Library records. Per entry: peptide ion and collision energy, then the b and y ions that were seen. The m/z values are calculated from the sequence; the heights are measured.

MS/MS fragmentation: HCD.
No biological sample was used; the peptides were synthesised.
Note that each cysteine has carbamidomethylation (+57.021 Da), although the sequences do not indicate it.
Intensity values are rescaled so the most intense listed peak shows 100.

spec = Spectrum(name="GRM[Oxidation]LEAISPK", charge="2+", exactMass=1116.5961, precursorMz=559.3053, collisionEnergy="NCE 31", msms={147.11: (13, "y1"), 214.13: (3, "b2"), 244.17: (100, "y2"), 331.20: (37, "y3"), 337.67: (2, "b6++"), 394.21: (1, "b7++"), 437.73: (3, "b8++"), 444.28: (2, "y4"), 474.25: (1, "b4"), 486.25: (3, "b9++"), 515.32: (8, "y5"), 603.29: (7, "b5"), 644.36: (3, "y6"), 674.33: (14, "b6"), 757.45: (3, "y7"), 787.41: (24, "b7"), 874.45: (50, "b8"), 904.48: (2, "y8")})

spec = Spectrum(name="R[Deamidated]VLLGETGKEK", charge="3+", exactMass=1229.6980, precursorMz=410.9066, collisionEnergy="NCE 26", msms={147.11: (4, "y1"), 231.14: (1, "y4++"), 257.16: (4, "b2"), 276.16: (2, "y2"), 281.66: (13, "y5++"), 346.18: (2, "y6++"), 370.24: (3, "b3"), 374.70: (39, "y7++"), 404.25: (2, "y3"), 431.24: (79, "y8++"), 461.27: (14, "y4"), 487.78: (100, "y9++"), 537.31: (12, "y10++"), 562.32: (21, "y5"), 691.36: (4, "y6"), 748.38: (48, "y7"), 861.47: (10, "y8")})

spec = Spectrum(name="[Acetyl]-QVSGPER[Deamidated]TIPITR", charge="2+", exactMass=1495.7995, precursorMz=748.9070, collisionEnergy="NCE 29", msms={175.12: (3, "y1"), 270.14: (26, "b2"), 276.17: (6, "y2"), 357.18: (7, "b3"), 389.25: (2, "y3"), 486.30: (100, "y4"), 542.31: (21, "y9++"), 570.82: (10, "y10++"), 599.39: (13, "y5"), 614.34: (8, "y11++"), 663.87: (7, "y12++"), 700.44: (32, "y6"), 857.52: (7, "y7"), 1083.62: (24, "y9"), 1140.64: (25, "y10"), 1227.67: (29, "y11"), 1326.74: (6, "y12")})

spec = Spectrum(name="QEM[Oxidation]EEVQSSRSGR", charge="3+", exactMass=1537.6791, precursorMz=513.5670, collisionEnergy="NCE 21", msms={258.11: (10, "b2"), 281.66: (4, "y5++"), 325.17: (30, "y6++"), 389.20: (58, "y7++"), 405.14: (1, "b3"), 438.74: (81, "y8++"), 503.26: (77, "y9++"), 567.78: (100, "y10++"), 641.30: (49, "y11++"), 705.82: (9, "y12++")})

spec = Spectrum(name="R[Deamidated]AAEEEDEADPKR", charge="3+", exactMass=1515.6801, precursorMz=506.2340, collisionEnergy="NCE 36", msms={175.12: (17, "y1"), 200.64: (31, "y3++"), 229.13: (2, "b2"), 258.15: (1, "y4++"), 293.67: (3, "y5++"), 303.21: (7, "y2"), 358.19: (3, "y6++"), 400.27: (100, "y3"), 415.70: (6, "y7++"), 480.23: (7, "y8++"), 515.29: (16, "y4"), 544.75: (10, "y9++"), 586.33: (22, "y5"), 609.27: (7, "y10++"), 644.79: (6, "y11++"), 680.30: (2, "y12++"), 715.37: (15, "y6"), 830.40: (22, "y7"), 959.44: (14, "y8"), 1088.49: (10, "y9"), 1217.53: (1, "y10")})

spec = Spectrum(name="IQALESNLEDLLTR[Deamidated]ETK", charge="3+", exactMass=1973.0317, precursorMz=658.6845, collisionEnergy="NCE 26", msms={147.11: (15, "y1"), 242.15: (37, "b2"), 248.16: (13, "y2"), 313.19: (18, "b3"), 318.17: (4, "y5++"), 374.71: (4, "y6++"), 377.20: (14, "y3"), 426.27: (15, "b4"), 488.77: (4, "y8++"), 534.29: (16, "y4"), 555.31: (28, "b5"), 635.34: (75, "y5"), 642.35: (5, "b6"), 710.37: (4, "y12++"), 748.42: (65, "y6"), 756.39: (45, "b7"), 774.89: (17, "y13++"), 831.43: (19, "y14++"), 861.50: (17, "y7"), 866.95: (100, "y15++"), 869.47: (21, "b8"), 930.98: (31, "y16++"), 976.53: (50, "y8"), 1105.57: (26, "y9"), 1113.54: (49, "b10"), 1226.63: (13, "b11")})

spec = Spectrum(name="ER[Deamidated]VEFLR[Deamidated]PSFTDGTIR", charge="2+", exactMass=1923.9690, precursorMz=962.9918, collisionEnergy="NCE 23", msms={175.12: (1, "y1"), 287.14: (5, "b2"), 386.20: (6, "b3"), 446.27: (3, "y4"), 515.25: (4, "b4"), 561.30: (1, "y5"), 662.31: (7, "b5"), 740.36: (1, "b12++"), 775.40: (10, "b6"), 896.45: (1, "y8"), 932.48: (14, "b7"), 993.50: (100, "y9"), 1150.59: (17, "y10"), 1263.67: (8, "y11"), 1410.74: (6, "y12"), 1539.78: (5, "y13"), 1638.85: (3, "y14")})

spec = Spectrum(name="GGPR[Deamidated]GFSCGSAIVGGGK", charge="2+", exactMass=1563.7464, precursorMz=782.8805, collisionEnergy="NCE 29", msms={147.11: (2, "y1"), 204.13: (7, "y2"), 212.10: (8, "b3"), 261.16: (8, "y3"), 318.18: (58, "y4"), 369.19: (8, "b4"), 417.25: (39, "y5"), 530.33: (10, "y6"), 601.37: (7, "y7"), 688.40: (5, "y8"), 725.86: (50, "y15++"), 745.42: (26, "y9"), 905.45: (32, "y10"), 992.48: (59, "y11"), 1139.55: (30, "y12"), 1148.52: (1, "b12"), 1196.57: (100, "y13"), 1247.58: (2, "b13"), 1353.66: (1, "y14")})

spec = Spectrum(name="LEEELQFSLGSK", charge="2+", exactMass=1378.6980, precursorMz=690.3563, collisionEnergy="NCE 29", msms={147.11: (7, "y1"), 243.13: (84, "b2"), 291.17: (21, "y3"), 372.18: (33, "b3"), 404.25: (10, "y4"), 491.28: (27, "y5"), 501.22: (23, "b4"), 638.35: (47, "y6"), 766.41: (61, "y7"), 879.49: (46, "y8"), 1008.54: (45, "y9"), 1137.58: (100, "y10"), 1266.62: (11, "y11")})

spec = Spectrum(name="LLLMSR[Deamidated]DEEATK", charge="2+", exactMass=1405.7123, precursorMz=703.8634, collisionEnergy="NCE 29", msms={147.11: (6, "y1"), 227.18: (100, "b2"), 248.16: (4, "y2"), 319.20: (6, "y3"), 340.26: (45, "b3"), 358.21: (5, "b6++"), 448.24: (4, "y4"), 468.72: (1, "y8++"), 471.30: (4, "b4"), 534.24: (9, "y9++"), 577.28: (9, "y5"), 590.78: (18, "y10++"), 647.32: (2, "y11++"), 692.31: (31, "y6"), 849.39: (9, "y7"), 936.43: (55, "y8"), 1067.47: (52, "y9"), 1180.55: (41, "y10"), 1293.64: (1, "y11")})

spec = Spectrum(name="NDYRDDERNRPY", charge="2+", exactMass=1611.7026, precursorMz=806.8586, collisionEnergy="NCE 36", msms={230.08: (84, "b2"), 279.13: (85, "y2"), 393.14: (43, "b3"), 417.71: (100, "y6++"), 435.24: (22, "y3"), 475.23: (22, "y7++"), 532.74: (20, "y8++"), 549.28: (30, "y4"), 610.79: (14, "y9++"), 667.80: (13, "b10++"), 692.32: (86, "y10++"), 705.38: (22, "y5"), 779.30: (5, "b6"), 834.42: (48, "y6"), 949.45: (11, "y7"), 1064.48: (5, "y8"), 1178.48: (5, "b9")})

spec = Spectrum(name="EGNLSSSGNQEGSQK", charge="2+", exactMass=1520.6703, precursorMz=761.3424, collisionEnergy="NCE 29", msms={147.11: (3, "y1"), 187.07: (2, "b2"), 275.17: (3, "y2"), 301.11: (49, "b3"), 362.20: (7, "y3"), 414.20: (10, "b4"), 419.22: (17, "y4"), 501.23: (6, "b5"), 548.27: (14, "y5"), 611.29: (2, "y12++"), 676.33: (3, "y6"), 790.37: (7, "y7"), 847.39: (27, "y8"), 934.42: (35, "y9"), 1021.45: (71, "y10"), 1108.49: (100, "y11"), 1221.57: (10, "y12")})

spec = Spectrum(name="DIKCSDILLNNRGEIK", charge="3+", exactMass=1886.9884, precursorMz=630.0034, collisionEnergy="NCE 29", msms={147.11: (12, "y1"), 229.12: (4, "b2"), 260.20: (18, "y2"), 472.27: (5, "y8++"), 517.24: (4, "b4"), 528.81: (5, "y9++"), 585.35: (11, "y10++"), 604.28: (6, "b5"), 642.87: (3, "y11++"), 686.38: (23, "y12++"), 716.40: (1, "y6"), 719.30: (7, "b6"), 766.40: (100, "y13++"), 814.91: (28, "b14++"), 830.45: (67, "y7"), 832.39: (7, "b7"), 871.45: (6, "b15++"), 943.53: (10, "y8"), 945.47: (4, "b8"), 1056.62: (4, "y9")})